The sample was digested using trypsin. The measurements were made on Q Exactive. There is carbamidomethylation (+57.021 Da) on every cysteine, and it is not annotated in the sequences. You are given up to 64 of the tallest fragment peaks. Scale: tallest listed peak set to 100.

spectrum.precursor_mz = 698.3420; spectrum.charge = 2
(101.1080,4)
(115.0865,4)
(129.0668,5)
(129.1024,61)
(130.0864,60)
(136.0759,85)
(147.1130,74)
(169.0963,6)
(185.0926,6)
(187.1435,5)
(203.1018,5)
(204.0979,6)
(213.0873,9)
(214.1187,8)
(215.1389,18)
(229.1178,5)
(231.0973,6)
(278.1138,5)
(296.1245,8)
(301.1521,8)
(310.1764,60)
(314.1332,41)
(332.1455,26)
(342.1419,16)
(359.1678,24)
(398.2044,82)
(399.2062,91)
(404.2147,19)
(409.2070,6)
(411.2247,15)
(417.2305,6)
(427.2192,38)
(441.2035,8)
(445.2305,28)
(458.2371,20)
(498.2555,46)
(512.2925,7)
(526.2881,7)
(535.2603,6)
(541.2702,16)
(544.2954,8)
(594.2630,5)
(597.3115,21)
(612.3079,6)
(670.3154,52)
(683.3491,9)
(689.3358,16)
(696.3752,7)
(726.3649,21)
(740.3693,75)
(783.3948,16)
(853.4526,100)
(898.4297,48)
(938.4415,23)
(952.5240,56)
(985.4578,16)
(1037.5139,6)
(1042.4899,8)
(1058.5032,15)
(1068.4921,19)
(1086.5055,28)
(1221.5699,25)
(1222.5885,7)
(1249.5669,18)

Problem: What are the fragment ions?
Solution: 147.1130 -> y1, 310.1764 -> y2, 411.2247 -> y3, 498.2555 -> y4, 726.3649 -> y6, 938.4415 -> y8, 1037.5139 -> y9, 597.3115 -> y10(2+), 359.1678 -> b3, 458.2371 -> b4, 670.3154 -> b6, 783.3948 -> b7, 898.4297 -> b8, 985.4578 -> b9, 1086.5055 -> b10, 1249.5669 -> b11, 129.1024 -> y1-18, 130.0864 -> y1-17, 342.1419 -> b3-17, 441.2035 -> b4-17, 1068.4921 -> b10-18, 1221.5699 -> a11, 689.3358 -> parent-18(2+), 185.0926 -> int(PD-28), 213.0873 -> int(PD), 229.1178 -> int(DI), 101.1080 -> immonium K, 136.0759 -> immonium Y

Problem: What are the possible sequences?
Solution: SDRVPDIDSTYK
Match confidence: 0.99
Probably co-isolated: ETTLVIGAAHGAEK (2+, m/z 698.87): 231.0973 -> b2, 332.1455 -> b3, 404.2147 -> y4, 445.2305 -> b4, 541.2702 -> y5, 544.2954 -> b5, 612.3079 -> y6, 683.3491 -> y7, 740.3693 -> y8, 853.4526 -> y9, 952.5240 -> y10